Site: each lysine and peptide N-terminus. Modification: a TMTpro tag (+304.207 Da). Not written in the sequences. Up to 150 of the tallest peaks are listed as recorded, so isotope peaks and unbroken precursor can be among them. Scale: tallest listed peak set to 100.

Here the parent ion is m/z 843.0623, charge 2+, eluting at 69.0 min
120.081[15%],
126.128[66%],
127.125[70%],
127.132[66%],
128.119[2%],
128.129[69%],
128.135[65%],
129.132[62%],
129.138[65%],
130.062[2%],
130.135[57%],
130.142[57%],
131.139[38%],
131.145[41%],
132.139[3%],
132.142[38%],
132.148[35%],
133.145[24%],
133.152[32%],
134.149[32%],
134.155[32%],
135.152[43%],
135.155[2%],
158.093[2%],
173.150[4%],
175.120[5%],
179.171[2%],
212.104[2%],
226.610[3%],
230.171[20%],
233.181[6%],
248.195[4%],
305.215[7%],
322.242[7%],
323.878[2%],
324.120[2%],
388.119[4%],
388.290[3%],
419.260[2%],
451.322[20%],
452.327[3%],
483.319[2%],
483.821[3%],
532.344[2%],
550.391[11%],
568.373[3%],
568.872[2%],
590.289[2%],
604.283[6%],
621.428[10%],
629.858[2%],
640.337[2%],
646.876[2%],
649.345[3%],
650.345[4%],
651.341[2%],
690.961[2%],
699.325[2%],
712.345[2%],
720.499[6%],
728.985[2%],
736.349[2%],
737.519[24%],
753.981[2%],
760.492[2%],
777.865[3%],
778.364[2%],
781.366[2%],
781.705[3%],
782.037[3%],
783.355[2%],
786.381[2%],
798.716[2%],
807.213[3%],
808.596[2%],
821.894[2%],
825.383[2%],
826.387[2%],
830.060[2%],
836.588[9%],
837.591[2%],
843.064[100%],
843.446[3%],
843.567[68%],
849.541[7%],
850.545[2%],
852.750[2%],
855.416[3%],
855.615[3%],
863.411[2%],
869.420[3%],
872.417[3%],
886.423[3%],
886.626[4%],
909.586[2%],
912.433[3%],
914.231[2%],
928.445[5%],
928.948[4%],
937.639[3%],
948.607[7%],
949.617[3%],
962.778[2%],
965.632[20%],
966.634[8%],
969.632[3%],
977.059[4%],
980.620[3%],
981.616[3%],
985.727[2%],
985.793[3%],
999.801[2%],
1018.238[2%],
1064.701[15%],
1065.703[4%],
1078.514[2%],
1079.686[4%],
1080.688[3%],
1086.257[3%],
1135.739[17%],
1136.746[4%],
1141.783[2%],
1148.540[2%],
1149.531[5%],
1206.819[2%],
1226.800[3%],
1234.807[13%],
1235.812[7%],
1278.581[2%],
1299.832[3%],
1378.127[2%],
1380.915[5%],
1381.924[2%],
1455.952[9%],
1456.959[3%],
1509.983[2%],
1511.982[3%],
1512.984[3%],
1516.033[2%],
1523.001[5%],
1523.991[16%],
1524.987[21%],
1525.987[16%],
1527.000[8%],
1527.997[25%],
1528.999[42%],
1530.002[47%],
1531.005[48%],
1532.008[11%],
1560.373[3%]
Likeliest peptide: KVEVAVK
Estimated confidence: high, 99%
Modifications: only the fixed ones; Chemical formula: C59[13C]21H140N12[15N]6O19; Error: +1.9 ppm; Bond coverage: 6 of 6; Protein's organism: Mus musculus; Observed mass: 1684.110 Da
Labelled peaks: 126.128 -> tag reporter, 127.125 -> tag reporter, 127.132 -> tag reporter, 128.129 -> tag reporter, 128.135 -> tag reporter, 129.132 -> tag reporter, 129.138 -> tag reporter, 130.135 -> tag reporter, 130.142 -> tag reporter, 131.139 -> tag reporter, 131.145 -> tag reporter, 132.139 -> tag reporter, 132.142 -> tag reporter, 132.148 -> tag reporter, 133.145 -> tag reporter, 133.152 -> tag reporter, 134.149 -> tag reporter, 134.155 -> tag reporter, 135.152 -> tag reporter, 135.155 -> tag reporter, 305.215 -> whole tag, 451.322 -> y1, 452.327 -> y1+i, 550.391 -> y2, 568.373 -> b5(2+), 568.872 -> b5(2+)+i, 621.428 -> y3, 720.499 -> y4, 737.519 -> b1, 808.596 -> a2, 836.588 -> b2, 837.591 -> b2+i, 843.064 -> prec(2+), 843.567 -> prec(2+)+i, 849.541 -> y5, 850.545 -> y5+i, 937.639 -> a3, 948.607 -> y6, 949.617 -> y6+i, 965.632 -> b3, 966.634 -> b3+i, 1064.701 -> b4, 1065.703 -> b4+i, 1135.739 -> b5, 1136.746 -> b5+i, 1206.819 -> a6, 1234.807 -> b6, 1235.812 -> b6+i

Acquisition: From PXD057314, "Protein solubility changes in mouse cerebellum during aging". The sample is from Mus musculus. Sample details: run type: fraction series; material: cerebellum; fraction: 20. The peptides come from proteins digested with trypsin. The instrument in this experiment was Orbitrap Exploris 480; ions were fragmented by HCD.